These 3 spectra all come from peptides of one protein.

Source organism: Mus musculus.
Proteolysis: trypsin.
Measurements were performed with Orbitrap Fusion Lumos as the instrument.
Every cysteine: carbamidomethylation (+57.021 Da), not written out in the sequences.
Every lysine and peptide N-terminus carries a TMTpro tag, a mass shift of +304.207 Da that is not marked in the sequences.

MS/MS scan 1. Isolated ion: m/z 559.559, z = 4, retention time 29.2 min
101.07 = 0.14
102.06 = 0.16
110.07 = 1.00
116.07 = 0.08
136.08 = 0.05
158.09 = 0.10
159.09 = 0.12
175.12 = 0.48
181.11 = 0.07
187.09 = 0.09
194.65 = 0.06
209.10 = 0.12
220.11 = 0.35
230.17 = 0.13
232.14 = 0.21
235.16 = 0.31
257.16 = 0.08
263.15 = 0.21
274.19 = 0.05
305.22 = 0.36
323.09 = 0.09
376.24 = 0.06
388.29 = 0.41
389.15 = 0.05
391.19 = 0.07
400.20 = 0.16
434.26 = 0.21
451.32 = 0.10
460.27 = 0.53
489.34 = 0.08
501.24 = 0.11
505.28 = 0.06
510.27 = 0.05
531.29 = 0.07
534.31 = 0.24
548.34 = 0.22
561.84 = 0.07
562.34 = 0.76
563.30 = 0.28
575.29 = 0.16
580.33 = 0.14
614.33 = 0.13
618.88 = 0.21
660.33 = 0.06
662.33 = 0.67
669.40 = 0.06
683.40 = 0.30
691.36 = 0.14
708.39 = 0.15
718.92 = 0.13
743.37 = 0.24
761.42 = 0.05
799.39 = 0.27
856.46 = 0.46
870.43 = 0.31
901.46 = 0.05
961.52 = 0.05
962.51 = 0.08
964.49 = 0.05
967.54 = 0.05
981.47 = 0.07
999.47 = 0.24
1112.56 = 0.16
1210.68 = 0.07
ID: EEQKLEAHSDWVR
P(correct): 99%
Annotated peaks: 110.07 [immonium H] | 562.34 [b4++] | 662.33 [y5+] | 460.27 [y3+] | 175.12 [y1+] | 305.22 [tag ion] | 870.43 [y7+] | 683.40 [b6++] | 563.30 [b2+] | 799.39 [y6+] | 999.47 [y8+] | 618.88 [b5++] | 434.26 [b1+] | 400.20 [y6++] | 1112.56 [y9+] | 575.29 [y4+] | 102.06 [immonium E] | 101.07 [immonium Q] | 691.36 [b3+] | 718.92 [b7++] | 159.09 [immonium W] | 209.10 [int AH] | 158.09 [y1-NH3+] | 257.16 [y2-NH3+] | 391.19 [y6-H2O++] | 981.47 [y8-H2O+] | 181.11 [int AH-CO] | 274.19 [y2+] | 389.15 [int SDW]

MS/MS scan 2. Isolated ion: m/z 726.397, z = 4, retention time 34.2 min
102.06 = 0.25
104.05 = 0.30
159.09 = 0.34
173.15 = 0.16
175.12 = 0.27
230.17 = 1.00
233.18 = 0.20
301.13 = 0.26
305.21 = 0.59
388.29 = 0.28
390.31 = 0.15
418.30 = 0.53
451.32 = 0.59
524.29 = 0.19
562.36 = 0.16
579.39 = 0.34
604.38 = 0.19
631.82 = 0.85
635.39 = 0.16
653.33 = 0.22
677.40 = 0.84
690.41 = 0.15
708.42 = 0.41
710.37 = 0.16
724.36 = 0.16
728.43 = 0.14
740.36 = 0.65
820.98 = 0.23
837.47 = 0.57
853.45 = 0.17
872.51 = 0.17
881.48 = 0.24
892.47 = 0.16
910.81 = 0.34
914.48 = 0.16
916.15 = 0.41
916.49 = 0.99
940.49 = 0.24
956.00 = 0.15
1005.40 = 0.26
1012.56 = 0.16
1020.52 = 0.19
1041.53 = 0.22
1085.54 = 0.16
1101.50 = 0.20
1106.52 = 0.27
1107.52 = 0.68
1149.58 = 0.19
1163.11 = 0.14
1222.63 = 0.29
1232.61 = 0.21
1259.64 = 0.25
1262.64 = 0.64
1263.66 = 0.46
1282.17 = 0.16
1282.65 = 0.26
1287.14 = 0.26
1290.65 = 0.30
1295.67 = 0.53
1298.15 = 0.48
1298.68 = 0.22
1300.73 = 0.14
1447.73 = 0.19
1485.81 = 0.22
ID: LWREEEDGQWKEEQK
P(correct): 99%
Annotated peaks: 631.82 [b7++] | 1262.64 [b7+] | 305.21 [tag ion] | 451.32 [y1+] | 837.47 [y4+] | 418.30 [b1+] | 708.42 [y3+] | 159.09 [immonium W] | 579.39 [y2+] | 102.06 [immonium E] | 820.98 [y8++] | 1447.73 [b9+] | 604.38 [b2+] | 872.51 [b4-NH3+] | 724.36 [b9++] | 635.39 [y5++] | 562.36 [y2-NH3+] | 390.31 [a1+] | 690.41 [y3-H2O+] | 728.43 [y6++]

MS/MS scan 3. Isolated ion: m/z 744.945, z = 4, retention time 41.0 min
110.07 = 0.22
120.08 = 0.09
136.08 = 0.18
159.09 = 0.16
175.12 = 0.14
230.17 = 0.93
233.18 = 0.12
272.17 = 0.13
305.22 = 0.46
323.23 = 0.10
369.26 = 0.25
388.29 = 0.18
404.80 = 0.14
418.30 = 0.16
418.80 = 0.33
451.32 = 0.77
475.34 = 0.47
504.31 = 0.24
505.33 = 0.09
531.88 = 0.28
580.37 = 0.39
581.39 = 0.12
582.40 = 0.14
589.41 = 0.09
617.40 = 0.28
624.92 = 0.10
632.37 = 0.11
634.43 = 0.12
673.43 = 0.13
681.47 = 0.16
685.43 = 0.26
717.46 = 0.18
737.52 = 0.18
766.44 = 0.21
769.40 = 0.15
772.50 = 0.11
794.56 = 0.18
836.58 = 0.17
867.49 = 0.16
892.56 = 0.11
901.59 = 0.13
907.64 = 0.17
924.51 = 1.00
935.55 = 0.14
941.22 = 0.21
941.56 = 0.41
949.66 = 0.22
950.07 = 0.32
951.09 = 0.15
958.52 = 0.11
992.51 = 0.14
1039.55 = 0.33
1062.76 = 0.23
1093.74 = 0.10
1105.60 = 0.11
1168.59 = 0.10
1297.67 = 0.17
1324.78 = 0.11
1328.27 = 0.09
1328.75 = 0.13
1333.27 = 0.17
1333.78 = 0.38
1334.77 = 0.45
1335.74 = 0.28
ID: KVIIWKEENGTWEK
P(correct): 90%
Annotated peaks: 924.51 [y5+] | 451.32 [y1+] | 475.34 [b3++] | 305.22 [tag ion] | 580.37 [y2+] | 418.80 [b2++] | 531.88 [b4++] | 369.26 [b1++] | 1062.76 [b4+] | 949.66 [b3+] | 766.44 [y3+] | 737.52 [b1+] | 836.58 [b2+] | 159.09 [immonium W] | 867.49 [y4+] | 624.92 [b5++]

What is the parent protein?
Protein SEC13 homolog (Sec13, Q9D1M0).

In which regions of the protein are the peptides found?
KVIIWKEENGTWEK (82-95), LWREEEDGQWKEEQK (193-207), EEQKLEAHSDWVR (204-216).

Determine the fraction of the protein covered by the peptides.
Sequence coverage is 12% (38 of 322 residues).